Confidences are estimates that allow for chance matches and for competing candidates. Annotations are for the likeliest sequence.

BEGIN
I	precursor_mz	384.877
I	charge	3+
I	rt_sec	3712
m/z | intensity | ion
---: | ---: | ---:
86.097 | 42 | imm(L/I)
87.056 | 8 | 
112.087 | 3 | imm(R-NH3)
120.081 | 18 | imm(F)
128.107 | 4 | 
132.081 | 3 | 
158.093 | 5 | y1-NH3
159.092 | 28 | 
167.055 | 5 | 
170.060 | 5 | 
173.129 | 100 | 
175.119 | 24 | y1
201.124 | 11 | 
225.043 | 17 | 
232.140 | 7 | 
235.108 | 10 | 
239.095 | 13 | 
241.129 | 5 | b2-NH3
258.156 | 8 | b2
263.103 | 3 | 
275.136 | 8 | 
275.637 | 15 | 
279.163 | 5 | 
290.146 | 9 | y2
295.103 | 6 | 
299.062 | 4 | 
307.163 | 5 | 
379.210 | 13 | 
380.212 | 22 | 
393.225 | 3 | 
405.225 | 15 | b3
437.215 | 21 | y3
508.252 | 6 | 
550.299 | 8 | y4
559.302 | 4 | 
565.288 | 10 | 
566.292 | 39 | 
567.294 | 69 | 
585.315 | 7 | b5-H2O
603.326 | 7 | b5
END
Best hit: TRFPTLFDR
Estimated confidence: 0.99
Runners-up: none
Modified residues: none; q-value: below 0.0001; Protein's organism: Paracoccus denitrificans

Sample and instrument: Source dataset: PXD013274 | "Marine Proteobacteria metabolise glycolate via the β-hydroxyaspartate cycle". Species of origin: Paracoccus denitrificans PD1222. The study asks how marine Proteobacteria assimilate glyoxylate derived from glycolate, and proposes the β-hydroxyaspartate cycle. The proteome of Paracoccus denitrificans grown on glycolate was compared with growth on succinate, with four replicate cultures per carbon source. Conditions of this sample: strain: PD1222; material: cells; time: mid-exponential phase; extract: SDS lysate, tryptic peptides (SP3). Proteins were subjected to digestion with trypsin. Instrument: Q Exactive.